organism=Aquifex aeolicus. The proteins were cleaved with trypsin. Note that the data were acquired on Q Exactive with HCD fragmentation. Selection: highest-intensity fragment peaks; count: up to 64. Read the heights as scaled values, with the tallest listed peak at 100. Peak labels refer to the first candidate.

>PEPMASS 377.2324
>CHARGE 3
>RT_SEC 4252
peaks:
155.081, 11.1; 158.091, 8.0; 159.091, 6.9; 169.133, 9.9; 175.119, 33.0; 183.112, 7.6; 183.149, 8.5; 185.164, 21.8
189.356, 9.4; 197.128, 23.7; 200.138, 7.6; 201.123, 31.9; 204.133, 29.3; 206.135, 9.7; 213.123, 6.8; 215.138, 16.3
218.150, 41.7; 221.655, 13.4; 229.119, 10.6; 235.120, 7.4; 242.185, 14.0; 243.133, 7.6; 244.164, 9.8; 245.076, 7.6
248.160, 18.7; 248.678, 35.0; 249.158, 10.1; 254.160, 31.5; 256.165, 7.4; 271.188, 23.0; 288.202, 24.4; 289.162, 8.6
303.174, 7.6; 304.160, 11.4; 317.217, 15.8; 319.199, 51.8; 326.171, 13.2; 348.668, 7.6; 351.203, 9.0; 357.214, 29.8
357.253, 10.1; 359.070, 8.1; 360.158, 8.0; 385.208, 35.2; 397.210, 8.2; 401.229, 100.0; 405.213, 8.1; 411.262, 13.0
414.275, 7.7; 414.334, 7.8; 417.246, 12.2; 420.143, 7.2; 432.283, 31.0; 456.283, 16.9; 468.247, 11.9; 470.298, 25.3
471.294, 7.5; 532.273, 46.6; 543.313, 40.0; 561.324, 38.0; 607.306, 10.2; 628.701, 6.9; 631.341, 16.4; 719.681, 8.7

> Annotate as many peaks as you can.
200.138 is y_2-H2O+ | 201.123 is y_2-NH3+ | 218.150 is y_2+ | 242.185 is b_2+ | 319.199 is y_3+ | 357.214 is b_3+ | 414.275 is y_4-H2O+ | 432.283 is y_4+ | 456.283 is int KDIV | 470.298 is b_4+ | 543.313 is y_5-H2O+ | 561.324 is y_5+

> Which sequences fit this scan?
LKDIVELTAK
Match probability: 99%

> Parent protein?
RNA-binding protein KhpA (khpA, O66524), residues 4 to 13.

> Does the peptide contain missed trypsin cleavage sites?
Yes, 1: after K2.

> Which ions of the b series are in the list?
b2, b3 and b4.

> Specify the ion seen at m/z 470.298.
The ion observed at m/z 470.298 is b_4+. It represents the first 4 residues (LKDI), charge 1+.